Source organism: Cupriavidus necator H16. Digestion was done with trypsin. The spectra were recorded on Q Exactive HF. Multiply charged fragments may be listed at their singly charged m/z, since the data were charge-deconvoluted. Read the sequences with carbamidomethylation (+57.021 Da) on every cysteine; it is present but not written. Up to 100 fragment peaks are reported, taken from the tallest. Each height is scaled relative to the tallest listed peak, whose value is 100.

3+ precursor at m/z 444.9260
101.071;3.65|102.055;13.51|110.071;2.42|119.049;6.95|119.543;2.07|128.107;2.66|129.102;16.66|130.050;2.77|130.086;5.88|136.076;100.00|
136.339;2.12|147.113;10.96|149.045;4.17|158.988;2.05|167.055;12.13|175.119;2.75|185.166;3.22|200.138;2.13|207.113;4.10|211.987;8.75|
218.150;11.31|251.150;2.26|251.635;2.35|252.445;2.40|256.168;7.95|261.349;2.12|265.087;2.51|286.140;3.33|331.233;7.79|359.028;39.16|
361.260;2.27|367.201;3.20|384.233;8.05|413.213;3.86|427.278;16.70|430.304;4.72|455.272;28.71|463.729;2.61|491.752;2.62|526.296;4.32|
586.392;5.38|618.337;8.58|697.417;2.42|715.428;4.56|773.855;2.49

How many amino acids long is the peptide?
12 amino acid residues.

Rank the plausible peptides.
RVQAYEGVVIAK
Est. probability: 0.99

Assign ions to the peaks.
101.071 imm(Q), 102.055 imm(E), 129.102 y1-H2O, 130.086 y1-NH3, 136.076 imm(Y), 147.113 y1, 200.138 y2-H2O, 218.150 y2, 256.168 int. GVV, 286.140 int. EGV, 331.233 y3, 384.233 b3, 427.278 a4, 430.304 y4, 455.272 b4, 586.392 y6, 618.337 b5, 697.417 y7-H2O, 715.428 y7

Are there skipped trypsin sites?
1 left uncut: after R1.